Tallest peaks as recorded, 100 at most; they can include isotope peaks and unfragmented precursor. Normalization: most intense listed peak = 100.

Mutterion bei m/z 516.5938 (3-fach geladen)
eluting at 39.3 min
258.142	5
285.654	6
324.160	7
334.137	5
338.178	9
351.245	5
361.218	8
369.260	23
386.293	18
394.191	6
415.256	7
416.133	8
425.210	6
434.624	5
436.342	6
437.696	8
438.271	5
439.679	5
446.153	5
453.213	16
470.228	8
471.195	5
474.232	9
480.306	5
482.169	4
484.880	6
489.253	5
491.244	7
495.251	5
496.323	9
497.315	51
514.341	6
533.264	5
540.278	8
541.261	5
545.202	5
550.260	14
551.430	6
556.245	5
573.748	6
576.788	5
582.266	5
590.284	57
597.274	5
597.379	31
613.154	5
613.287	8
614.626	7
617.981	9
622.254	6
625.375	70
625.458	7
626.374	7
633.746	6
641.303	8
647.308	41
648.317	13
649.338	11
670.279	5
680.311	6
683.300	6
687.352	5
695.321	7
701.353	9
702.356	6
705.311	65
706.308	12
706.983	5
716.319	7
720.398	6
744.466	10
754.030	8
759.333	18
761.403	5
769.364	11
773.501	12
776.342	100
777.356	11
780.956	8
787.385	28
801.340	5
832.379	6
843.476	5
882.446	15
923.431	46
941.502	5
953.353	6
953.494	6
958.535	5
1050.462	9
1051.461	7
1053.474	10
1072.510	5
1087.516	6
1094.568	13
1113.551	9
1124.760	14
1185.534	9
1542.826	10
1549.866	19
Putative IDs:
1. RVLQQFADNDVSR, probability 0.90
Modifications: none
Formula: C65H106N22O22
Calculated monoisotopic mass: 1546.7852 Da
Mass error: -16.5 ppm
Matched intensity: 44%
Backbone bonds with an ion: 8 of 12
Protein: Peroxisomal multifunctional enzyme type 2 (HSD17B4, P51659)
Residues: 543-555
Protein's organism: Homo sapiens
Order not shown by the fragments: R1-L3, N9-D10, V11-S12
Fragment annotation: 361.218 y3, 590.284 y5, 705.311 y6, 776.342 y7, 923.431 y8, 369.260 b3, 497.315 b4, 625.375 b5, 843.476 b7, 687.352 b12++, 759.333 y7-NH3, 453.213 y8-H2O++, 351.245 b3-H2O, 597.379 a5, 334.137 int FAD, 626.374 b5 isotope, 706.308 y6 isotope

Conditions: The sample originates from Homo sapiens. Recorded for this sample: material: esophageal biopsy. Protein digestion was performed with trypsin. Instrument = timsTOF Pro 2.